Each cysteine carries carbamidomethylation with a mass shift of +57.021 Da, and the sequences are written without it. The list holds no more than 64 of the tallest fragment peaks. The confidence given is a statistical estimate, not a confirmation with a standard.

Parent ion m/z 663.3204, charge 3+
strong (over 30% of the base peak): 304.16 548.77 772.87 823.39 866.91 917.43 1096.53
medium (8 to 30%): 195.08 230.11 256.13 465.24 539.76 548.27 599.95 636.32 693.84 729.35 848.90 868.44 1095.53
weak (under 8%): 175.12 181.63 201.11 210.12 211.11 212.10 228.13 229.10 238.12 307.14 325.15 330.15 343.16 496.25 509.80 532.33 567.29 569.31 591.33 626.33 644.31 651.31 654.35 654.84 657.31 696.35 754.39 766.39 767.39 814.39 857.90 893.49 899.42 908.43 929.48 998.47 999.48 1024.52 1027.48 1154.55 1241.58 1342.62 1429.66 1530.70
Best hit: GPTSTSADNIDGTPVRDER
Estimated probability: 99%
Also possible: none found
Formula: C79H130N26O34
Monoisotopic mass: 1986.9243 Da
Cleavages seen: 11 of 18
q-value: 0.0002
Measured neutral mass: 1986.939 Da
Stretches of unproven order: N9-D11, G12-D17
Fragment assignments:
866.91 → y16²⁺
772.87 → y14²⁺
304.16 → y2
823.39 → y15²⁺
917.43 → y17²⁺
465.24 → y8²⁺
729.35 → y13²⁺
636.32 → y11²⁺
693.84 → y12²⁺
256.13 → b3
175.12 → y1
929.48 → y8
325.15 → b4-H2O
657.31 → parent-H2O³⁺
857.90 → y16-H2O²⁺
908.43 → y17-H2O²⁺
238.12 → b3-H2O
644.31 → y18³⁺
228.13 → a3
1027.48 → y9-NH3
814.39 → y15-H2O²⁺
754.39 → y6-NH3
343.16 → b4

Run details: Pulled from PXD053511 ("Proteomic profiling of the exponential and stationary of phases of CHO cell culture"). Source organism: Cricetulus griseus. A non-antibody-producing CHO-K1GS cell line was grown in shake flasks to compare the proteome of exponential and stationary growth phases. Cells were harvested at 96 h (exponential, n = 4 flasks) and at 168 h (stationary, n = 4 flasks) after seeding. Recorded for this sample: strain: CHO-K1GS (non-antibody producing); material: cell pellet; medium: CD FortiCHO with 4 mM L-glutamine; treatment: cycloheximide before harvest; dose: 100 µg/ml for 5 min; time: 96 h (exponential phase). Digestion of the proteins employed trypsin. The instrument in this experiment was Orbitrap Eclipse; ions were fragmented by HCD.